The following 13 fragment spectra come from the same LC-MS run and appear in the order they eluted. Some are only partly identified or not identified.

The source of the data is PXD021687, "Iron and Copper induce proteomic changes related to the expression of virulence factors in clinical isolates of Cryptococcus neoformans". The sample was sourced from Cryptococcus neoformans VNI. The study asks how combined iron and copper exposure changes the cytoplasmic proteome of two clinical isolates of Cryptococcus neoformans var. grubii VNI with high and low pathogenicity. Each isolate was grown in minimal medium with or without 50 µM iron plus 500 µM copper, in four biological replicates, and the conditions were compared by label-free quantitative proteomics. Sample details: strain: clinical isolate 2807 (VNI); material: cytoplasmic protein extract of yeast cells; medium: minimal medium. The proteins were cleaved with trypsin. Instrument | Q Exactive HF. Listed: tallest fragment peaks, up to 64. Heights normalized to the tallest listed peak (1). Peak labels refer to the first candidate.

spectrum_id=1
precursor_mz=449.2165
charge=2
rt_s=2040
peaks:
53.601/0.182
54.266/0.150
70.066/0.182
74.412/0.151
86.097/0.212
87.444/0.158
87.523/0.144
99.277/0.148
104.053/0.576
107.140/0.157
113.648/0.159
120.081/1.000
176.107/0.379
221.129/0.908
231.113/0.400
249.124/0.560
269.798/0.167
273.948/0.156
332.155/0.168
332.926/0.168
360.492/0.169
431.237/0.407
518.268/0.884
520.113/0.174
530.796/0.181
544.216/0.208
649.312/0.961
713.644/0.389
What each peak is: 120.08 immonium F | 649.31 y7 | 221.13 a2 | 518.27 y6 | 104.05 immonium M | 249.12 b2 | 431.24 y5 | 231.11 b2-H2O
Peptide candidates:
- FTMSGAAGR (good)
Modified residues: none
Share of listed intensity explained: 60%
Protein match: Argonaute (CNAG_04609, J9VW13)

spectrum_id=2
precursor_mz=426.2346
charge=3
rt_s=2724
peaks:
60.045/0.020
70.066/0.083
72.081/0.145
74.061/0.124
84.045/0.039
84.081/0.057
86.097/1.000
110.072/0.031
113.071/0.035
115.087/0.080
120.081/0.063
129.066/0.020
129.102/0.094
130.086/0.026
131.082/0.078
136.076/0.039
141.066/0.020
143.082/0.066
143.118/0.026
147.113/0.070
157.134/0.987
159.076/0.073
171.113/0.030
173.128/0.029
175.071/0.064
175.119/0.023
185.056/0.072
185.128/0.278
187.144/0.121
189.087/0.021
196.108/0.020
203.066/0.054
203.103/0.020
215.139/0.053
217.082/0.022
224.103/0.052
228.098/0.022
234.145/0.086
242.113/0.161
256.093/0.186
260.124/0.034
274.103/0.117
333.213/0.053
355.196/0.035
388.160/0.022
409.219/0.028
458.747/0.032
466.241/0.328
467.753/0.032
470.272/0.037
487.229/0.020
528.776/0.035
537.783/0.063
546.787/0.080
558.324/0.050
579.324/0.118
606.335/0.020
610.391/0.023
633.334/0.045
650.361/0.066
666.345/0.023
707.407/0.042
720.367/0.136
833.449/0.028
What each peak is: 86.10 immonium L/I | 157.13 a2 | 185.13 b2 | 242.11 GTT-H2O internal | 72.08 immonium V | 720.37 y6 | 74.06 y1++ | 187.14 TL-CO internal | 129.10 y1-H2O | 234.15 y2 | 546.79 y10++ | 131.08 GT-CO internal | 159.08 GT internal | 147.11 y1 | 537.78 y10-H2O++ | 84.08 immonium K-NH3 | 333.21 y3 | 215.14 TL internal | 633.33 y5 | 136.08 immonium Y | 470.27 y4 | 260.12 GTT internal | 467.75 y8++ | 458.75 y8-H2O++ | 110.07 immonium H | 171.11 LG internal | 833.45 y7 | 130.09 y1-NH3 | 143.12 LG-CO internal | 388.16 SYH internal | 203.10 TT internal | 60.05 immonium S | 487.23 SYHV internal | 141.07 GT-H2O internal
Peptide candidates:
- ALGTTLSYHVSK (firm)
Modified residues: none
Share of listed intensity explained: 69%
Protein match: Glutamate synthase [NADH] (CNAG_04862, J9VXJ9)

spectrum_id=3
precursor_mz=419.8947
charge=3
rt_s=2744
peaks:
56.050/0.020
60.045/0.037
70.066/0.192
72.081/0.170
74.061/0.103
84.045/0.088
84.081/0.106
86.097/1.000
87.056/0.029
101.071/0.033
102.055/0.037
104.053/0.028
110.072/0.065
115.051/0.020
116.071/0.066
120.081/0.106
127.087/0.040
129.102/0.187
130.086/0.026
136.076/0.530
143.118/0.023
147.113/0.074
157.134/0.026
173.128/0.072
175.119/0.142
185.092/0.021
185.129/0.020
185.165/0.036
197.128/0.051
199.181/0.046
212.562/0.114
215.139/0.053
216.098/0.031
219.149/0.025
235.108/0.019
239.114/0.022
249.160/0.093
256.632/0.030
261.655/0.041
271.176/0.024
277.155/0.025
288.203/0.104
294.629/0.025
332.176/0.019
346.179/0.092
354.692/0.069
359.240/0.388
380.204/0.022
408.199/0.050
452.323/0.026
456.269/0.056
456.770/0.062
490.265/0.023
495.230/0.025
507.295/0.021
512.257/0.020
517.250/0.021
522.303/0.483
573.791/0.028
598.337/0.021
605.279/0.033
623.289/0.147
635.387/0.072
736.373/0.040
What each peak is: 86.10 immonium L/I | 136.08 immonium Y | 522.30 y4 | 359.24 y3 | 72.08 immonium V | 623.29 b7 | 175.12 y1 | 288.20 y2 | 249.16 LY-CO internal | 84.05 immonium Q-NH3 | 635.39 y5 | 110.07 immonium H | 408.20 b5 | 261.66 y4++ | 736.37 b8 | 60.05 immonium S | 605.28 b7-H2O | 101.07 immonium Q | 216.10 SQ internal | 87.06 a2 | 157.13 AL-CO internal | 277.16 LY internal | 495.23 b6 | 271.18 y2-NH3 | 380.20 a5 | 239.11 b6-H2O++ | 115.05 b2 | 185.13 AL internal | 235.11 YA internal
Peptide candidates:
- GGGHVSQLYALR (firm)
Modified residues: none
Share of listed intensity explained: 66%
Protein match: Small subunit ribosomal protein S16 (CNAG_03780, J9VFY8)

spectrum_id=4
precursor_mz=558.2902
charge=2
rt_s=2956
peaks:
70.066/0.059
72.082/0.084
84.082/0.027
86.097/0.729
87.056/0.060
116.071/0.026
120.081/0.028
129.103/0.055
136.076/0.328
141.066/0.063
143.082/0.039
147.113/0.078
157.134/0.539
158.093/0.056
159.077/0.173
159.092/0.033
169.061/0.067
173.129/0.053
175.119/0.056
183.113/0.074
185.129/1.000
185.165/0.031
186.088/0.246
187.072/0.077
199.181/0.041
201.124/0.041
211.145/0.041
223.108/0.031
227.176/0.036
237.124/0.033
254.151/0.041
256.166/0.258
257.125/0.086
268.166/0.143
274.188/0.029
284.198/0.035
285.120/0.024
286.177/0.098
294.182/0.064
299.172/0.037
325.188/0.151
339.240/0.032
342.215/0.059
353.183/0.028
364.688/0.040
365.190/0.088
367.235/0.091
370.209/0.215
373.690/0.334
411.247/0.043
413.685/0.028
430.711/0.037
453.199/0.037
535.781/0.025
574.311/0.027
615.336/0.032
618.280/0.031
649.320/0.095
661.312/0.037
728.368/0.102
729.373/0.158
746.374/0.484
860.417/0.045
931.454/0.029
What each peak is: 185.13 b2 | 86.10 immonium L/I | 157.13 a2 | 746.37 y6 | 373.69 y6++ | 256.17 b3 | 186.09 AN internal | 370.21 b4 | 728.37 y6-H2O | 649.32 y5 | 257.13 AAN internal | 147.11 y1 | 294.18 y2 | 87.06 immonium N | 70.07 immonium P | 342.22 a4 | 158.09 AN-CO internal | 129.10 y1-H2O | 860.42 y7 | 364.69 y6-H2O++ | 143.08 AA internal | 430.71 y7++ | 453.20 PPEE internal | 931.45 y8 | 120.08 immonium F | 353.18 b4-NH3 | 84.08 immonium K-NH3
Peptide candidates:
- LAANPPEEFK (firm)
Modified residues: none
Share of listed intensity explained: 66%
Protein match: GST N-terminal domain-containing protein (CNAG_00139, J9VG04)

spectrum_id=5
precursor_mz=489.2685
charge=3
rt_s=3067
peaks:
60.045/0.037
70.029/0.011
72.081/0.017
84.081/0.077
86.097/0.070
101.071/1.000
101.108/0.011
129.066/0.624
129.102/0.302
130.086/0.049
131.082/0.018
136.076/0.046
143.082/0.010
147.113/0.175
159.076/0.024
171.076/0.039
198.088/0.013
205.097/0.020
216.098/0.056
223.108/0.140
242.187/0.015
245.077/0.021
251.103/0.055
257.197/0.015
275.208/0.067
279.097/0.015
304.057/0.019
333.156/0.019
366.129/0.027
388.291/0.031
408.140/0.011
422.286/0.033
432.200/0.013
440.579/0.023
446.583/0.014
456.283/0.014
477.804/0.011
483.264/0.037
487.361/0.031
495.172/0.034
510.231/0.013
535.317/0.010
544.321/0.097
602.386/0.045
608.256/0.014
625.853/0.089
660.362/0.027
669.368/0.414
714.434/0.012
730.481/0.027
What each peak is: 101.07 a2 | 129.07 b2 | 669.37 y11++ | 129.10 y1-H2O | 147.11 y1 | 223.11 SY-CO internal | 544.32 y9++ | 625.85 y10++ | 84.08 immonium K-NH3 | 86.10 immonium L/I | 275.21 y2 | 216.10 b3 | 251.10 SY internal | 130.09 y1-NH3 | 136.08 immonium Y | 602.39 y5 | 483.26 precursor-H2O+++ | 60.05 immonium S | 495.17 SYDE internal | 422.29 y7++ | 388.29 y3 | 487.36 y4 | 366.13 SYD internal | 730.48 y6 | 660.36 y11-H2O++ | 159.08 AS internal | 245.08 DE internal | 131.08 AS-CO internal | 72.08 immonium V | 242.19 IK internal | 257.20 y2-H2O | 279.10 YD internal | 446.58 y11+++ | 456.28 IKDV internal | 198.09 b3-H2O | 101.11 immonium K | 477.80 y8-H2O++ | 408.14 YDE internal | 535.32 y9-H2O++
Peptide candidates:
- GASYDEIKDVIKK (firm)
Modified residues: none
Share of listed intensity explained: 95%
Protein match: Glyceraldehyde-3-phosphate dehydrogenase (CNAG_06699, J9VRH1)

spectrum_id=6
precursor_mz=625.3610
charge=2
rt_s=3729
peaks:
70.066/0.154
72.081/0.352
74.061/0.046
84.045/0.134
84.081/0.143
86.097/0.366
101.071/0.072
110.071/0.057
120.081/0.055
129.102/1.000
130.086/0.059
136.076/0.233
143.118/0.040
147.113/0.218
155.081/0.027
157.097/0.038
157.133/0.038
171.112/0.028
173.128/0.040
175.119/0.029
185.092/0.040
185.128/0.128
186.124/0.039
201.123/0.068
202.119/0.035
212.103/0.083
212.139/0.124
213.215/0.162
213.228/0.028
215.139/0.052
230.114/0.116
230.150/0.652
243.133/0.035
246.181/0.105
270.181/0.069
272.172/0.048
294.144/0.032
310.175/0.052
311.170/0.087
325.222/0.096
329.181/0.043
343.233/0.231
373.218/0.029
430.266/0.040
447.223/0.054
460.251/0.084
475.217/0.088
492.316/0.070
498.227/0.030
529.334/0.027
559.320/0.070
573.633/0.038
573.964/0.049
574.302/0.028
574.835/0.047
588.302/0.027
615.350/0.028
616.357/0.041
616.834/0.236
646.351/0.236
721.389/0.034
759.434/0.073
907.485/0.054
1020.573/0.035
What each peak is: 129.10 y1-H2O | 230.15 b2 | 86.10 immonium L/I | 72.08 immonium V | 343.23 b3 | 147.11 y1 | 84.08 immonium K-NH3 | 212.14 b2-H2O | 246.18 y2 | 325.22 b3-H2O | 492.32 y4 | 130.09 y1-NH3 | 120.08 immonium F | 907.49 y8 | 574.84 y10++ | 74.06 a1 | 616.36 precursor-H2O++ | 430.27 b4 | 1020.57 y9 | 721.39 y6 | 529.33 b5
Peptide candidates:
- TKLSVNDFVVK (firm)
Modified residues: none
Share of listed intensity explained: 55%
Protein match: Acetyltransferase component of pyruvate dehydrogenase complex (CNAG_01120, J9VNN1)
Probably co-isolated: QTVYLSVSTPR/2 at m/z 625.84, with 175.12 y1 | 230.11 b2 | 272.17 y2 | 329.18 b3 | 373.22 y3 | 460.25 y4 | 559.32 y5 | 646.35 y6 | 759.43 y7

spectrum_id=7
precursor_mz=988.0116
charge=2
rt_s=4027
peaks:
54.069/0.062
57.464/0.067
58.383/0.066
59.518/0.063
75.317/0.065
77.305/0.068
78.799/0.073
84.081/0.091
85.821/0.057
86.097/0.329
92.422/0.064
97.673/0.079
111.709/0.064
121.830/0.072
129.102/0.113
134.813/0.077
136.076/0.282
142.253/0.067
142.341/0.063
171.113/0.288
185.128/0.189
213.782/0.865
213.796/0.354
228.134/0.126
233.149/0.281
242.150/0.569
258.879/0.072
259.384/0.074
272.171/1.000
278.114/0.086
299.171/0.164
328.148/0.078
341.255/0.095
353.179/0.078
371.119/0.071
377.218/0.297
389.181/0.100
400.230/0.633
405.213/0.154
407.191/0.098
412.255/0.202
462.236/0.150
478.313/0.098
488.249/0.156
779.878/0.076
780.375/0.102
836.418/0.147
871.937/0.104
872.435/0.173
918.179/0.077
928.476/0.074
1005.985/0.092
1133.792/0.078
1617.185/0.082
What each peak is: 272.17 y2 | 86.10 immonium L/I | 171.11 b2 | 136.08 immonium Y | 405.21 LGSF internal | 462.24 b5 | 228.13 b3
Peptide candidates:
- GLGSFGSRSVITFGSYSPR (tentative)

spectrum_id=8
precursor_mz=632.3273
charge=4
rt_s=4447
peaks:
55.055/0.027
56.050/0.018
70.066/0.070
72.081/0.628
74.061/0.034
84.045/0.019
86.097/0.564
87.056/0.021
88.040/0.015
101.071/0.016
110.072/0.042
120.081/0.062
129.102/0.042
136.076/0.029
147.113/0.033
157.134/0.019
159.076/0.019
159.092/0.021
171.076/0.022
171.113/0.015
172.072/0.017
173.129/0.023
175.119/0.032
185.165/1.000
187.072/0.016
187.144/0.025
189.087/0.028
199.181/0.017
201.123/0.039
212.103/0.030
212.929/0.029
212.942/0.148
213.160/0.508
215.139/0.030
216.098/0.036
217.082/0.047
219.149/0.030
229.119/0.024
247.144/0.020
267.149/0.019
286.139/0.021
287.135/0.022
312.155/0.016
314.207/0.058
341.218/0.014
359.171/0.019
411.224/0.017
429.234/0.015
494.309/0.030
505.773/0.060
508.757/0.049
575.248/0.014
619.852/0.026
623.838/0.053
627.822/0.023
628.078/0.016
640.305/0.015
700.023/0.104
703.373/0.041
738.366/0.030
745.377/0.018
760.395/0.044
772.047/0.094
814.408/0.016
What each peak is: 185.17 a2 | 72.08 immonium V | 86.10 immonium L/I | 213.16 b2 | 700.02 y20+++ | 772.05 y22+++ | 70.07 immonium P | 120.08 immonium F | 505.77 y10++ | 314.21 b3 | 623.84 y12++ | 217.08 TD internal | 760.40 y8 | 110.07 immonium H | 703.37 y7 | 74.06 immonium T | 175.12 y1 | 212.10 PN internal | 738.37 y21+++ | 215.14 LT internal | 189.09 ST internal | 187.14 LT-CO internal | 627.82 precursor-H2O++++ | 171.08 ST-H2O internal | 87.06 immonium N | 359.17 PNF internal | 745.38 y15++ | 411.22 b4-H2O | 628.08 precursor-H2O++++ isotope | 171.11 LG internal | 88.04 immonium D | 429.23 b4
Peptide candidates:
- VLTDPNFLHAGDHVHLGPGVSSTR (good)
Modified residues: none
Share of listed intensity explained: 81%
Protein match: Lactamase (CNAG_03232, J9VQE1)

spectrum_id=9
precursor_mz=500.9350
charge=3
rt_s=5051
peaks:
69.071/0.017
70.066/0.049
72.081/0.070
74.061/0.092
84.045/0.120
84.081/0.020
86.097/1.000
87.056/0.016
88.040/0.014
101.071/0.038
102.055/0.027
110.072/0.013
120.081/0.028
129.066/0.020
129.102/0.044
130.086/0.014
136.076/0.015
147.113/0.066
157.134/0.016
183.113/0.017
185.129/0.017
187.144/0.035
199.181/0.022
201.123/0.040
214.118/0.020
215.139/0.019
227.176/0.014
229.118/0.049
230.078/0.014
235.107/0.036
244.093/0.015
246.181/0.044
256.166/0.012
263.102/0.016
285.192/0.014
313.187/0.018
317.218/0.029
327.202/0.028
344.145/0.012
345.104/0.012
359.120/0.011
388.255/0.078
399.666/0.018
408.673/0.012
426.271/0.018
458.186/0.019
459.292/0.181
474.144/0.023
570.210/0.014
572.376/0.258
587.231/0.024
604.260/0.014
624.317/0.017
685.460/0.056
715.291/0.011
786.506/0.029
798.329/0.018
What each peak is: 86.10 immonium L/I | 572.38 y6 | 459.29 y5 | 84.05 immonium E-H2O | 74.06 y1++ | 388.26 y4 | 72.08 immonium V | 147.11 y1 | 685.46 y7 | 229.12 b2 | 129.10 y1-H2O | 246.18 y2 | 201.12 a2 | 101.07 immonium Q | 187.14 TL-CO internal | 786.51 y8 | 317.22 y3 | 327.20 LAAA internal | 102.06 immonium E | 587.23 b5 | 474.14 DDNE internal | 199.18 LL-CO internal | 84.08 immonium K-NH3 | 214.12 AAA internal | 458.19 b4 | 215.14 TL internal | 313.19 AAAV internal | 798.33 b7-H2O | 185.13 LA internal | 87.06 immonium N | 157.13 LA-CO internal | 244.09 NE internal | 88.04 immonium D | 230.08 DN internal | 227.18 LL internal | 570.21 b5-NH3 | 130.09 y1-NH3 | 256.17 LAA internal | 345.10 DDN internal | 344.15 b3 | 359.12 DNE internal | 715.29 b6
Peptide candidates:
- IDDNEQTLLAAAVK (firm)
Modified residues: none
Share of listed intensity explained: 90%
Protein match: malate dehydrogenase (CNAG_03266, J9VPV1)

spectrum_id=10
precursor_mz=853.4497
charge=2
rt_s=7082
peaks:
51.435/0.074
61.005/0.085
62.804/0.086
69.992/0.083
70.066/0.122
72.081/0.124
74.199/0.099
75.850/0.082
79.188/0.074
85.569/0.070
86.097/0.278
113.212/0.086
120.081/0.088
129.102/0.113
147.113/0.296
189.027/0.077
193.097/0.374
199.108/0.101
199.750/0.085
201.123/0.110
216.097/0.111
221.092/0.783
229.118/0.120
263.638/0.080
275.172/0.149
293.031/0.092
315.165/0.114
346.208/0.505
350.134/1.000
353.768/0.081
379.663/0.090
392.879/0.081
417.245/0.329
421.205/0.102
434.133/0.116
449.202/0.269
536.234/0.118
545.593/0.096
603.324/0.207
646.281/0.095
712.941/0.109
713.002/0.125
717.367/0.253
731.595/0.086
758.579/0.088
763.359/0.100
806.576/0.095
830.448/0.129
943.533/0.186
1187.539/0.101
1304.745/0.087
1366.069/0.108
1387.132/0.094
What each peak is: 350.13 b3 | 221.09 b2 | 346.21 y3 | 193.10 a2 | 417.25 y4 | 147.11 y1 | 86.10 immonium L/I | 449.20 b4 | 717.37 y6 | 603.32 y5 | 943.53 y8 | 275.17 y2 | 830.45 y7 | 72.08 immonium V | 229.12 EV internal | 536.23 b5 | 315.17 VSQ internal | 129.10 y1-H2O | 216.10 SQ internal | 201.12 EV-CO internal | 421.21 a4 | 763.36 b7 | 646.28 b6-H2O
Peptide candidates:
- GYEVSQVLLNWAAQK (firm)
Modified residues: none
Share of listed intensity explained: 68%
Protein match: Aldose reductase (CNAG_05521, J9VWX4)

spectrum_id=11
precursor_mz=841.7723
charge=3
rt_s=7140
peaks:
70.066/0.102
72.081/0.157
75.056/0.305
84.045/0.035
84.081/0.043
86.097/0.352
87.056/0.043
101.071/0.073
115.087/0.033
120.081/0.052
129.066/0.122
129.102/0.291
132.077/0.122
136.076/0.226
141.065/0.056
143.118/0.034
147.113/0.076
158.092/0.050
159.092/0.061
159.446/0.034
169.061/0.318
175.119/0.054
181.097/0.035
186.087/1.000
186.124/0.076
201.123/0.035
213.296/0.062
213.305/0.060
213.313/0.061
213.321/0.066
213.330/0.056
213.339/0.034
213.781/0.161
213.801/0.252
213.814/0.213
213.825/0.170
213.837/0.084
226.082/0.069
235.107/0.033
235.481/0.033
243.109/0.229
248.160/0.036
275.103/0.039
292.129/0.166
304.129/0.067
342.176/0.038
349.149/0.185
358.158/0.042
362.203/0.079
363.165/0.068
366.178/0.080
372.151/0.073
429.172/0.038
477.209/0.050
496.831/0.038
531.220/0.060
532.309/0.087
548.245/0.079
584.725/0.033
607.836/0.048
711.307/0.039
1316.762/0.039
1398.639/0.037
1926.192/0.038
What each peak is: 186.09 b2 | 86.10 immonium L/I | 169.06 b2-NH3 | 129.10 y1-H2O | 136.08 immonium Y | 349.15 b3 | 292.13 QY internal | 70.07 immonium P | 532.31 y5 | 548.25 b5 | 362.20 y3 | 147.11 y1 | 101.07 immonium Q | 363.17 YQA internal | 531.22 b5-NH3 | 158.09 a2 | 477.21 b4 | 607.84 y11++ | 87.06 immonium N | 84.08 immonium K-NH3 | 358.16 LDE internal | 711.31 b6 | 248.16 y2 | 84.05 immonium E-H2O | 235.11 AY internal
Peptide candidates:
- GQYQAYLDELKPTIEELGINTK (good)
Modified residues: none
Share of listed intensity explained: 52%
Protein match: Cytochrome c oxidase subunit 6, mitochondrial (CNAG_03861, J9VIW7)

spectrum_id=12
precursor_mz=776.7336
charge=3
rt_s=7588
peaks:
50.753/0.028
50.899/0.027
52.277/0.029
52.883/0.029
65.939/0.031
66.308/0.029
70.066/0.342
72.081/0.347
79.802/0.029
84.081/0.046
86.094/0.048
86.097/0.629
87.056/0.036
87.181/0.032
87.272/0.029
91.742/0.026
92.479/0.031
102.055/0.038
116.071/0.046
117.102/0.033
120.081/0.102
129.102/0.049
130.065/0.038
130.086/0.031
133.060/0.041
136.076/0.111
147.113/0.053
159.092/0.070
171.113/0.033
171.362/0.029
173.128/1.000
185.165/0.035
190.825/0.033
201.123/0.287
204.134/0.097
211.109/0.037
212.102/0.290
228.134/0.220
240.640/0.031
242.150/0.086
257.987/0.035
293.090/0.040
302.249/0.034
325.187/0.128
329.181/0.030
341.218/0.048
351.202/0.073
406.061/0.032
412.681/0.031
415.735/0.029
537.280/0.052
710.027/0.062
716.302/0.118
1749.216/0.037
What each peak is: 173.13 a2 | 86.10 immonium L/I | 72.08 immonium V | 70.07 immonium P | 212.10 PN internal | 201.12 b2 | 228.13 NI internal | 325.19 IPN internal | 120.08 immonium F | 204.13 y2 | 351.20 y3 | 159.09 immonium W | 710.03 y19+++ | 147.11 y1 | 537.28 y4 | 129.10 y1-H2O | 84.08 immonium K-NH3 | 102.06 immonium E | 87.06 immonium N | 130.09 y1-NH3 | 329.18 NIT internal
Peptide candidates:
- SIPNITELDHLTVSGDVWFGK (good)
Modified residues: none
Share of listed intensity explained: 75%
Protein match: UTP--glucose-1-phosphate uridylyltransferase (CNAG_02748, J9VMZ2)

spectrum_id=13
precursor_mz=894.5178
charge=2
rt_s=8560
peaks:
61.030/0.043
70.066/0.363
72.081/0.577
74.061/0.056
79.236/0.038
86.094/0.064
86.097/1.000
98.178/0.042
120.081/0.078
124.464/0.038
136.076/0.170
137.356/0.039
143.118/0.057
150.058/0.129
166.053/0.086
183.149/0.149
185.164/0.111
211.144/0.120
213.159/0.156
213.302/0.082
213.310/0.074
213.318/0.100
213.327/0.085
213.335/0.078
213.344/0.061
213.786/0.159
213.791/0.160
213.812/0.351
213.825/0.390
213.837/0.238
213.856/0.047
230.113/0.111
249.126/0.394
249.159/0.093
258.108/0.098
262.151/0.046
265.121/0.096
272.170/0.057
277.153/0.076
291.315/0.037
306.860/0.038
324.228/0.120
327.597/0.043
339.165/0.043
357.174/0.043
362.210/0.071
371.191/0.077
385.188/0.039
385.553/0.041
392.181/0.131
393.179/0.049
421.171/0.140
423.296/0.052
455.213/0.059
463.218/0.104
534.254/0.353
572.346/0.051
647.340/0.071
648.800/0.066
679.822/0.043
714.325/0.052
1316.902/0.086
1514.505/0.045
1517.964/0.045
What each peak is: 86.10 immonium L/I | 70.07 immonium P | 534.25 b5 | 136.08 immonium Y | 392.18 b3 | 463.22 b4 | 258.11 DAA internal | 249.16 a2 | 371.19 IDAA internal | 277.15 b2 | 647.34 b6 | 74.06 immonium T | 262.15 y2
Peptide candidates:
- YIDAAITGPLTILALSR (good)
Modified residues: none
Share of listed intensity explained: 33%
Protein match: Opsin 1 (CNAG_03572, J9VVZ5)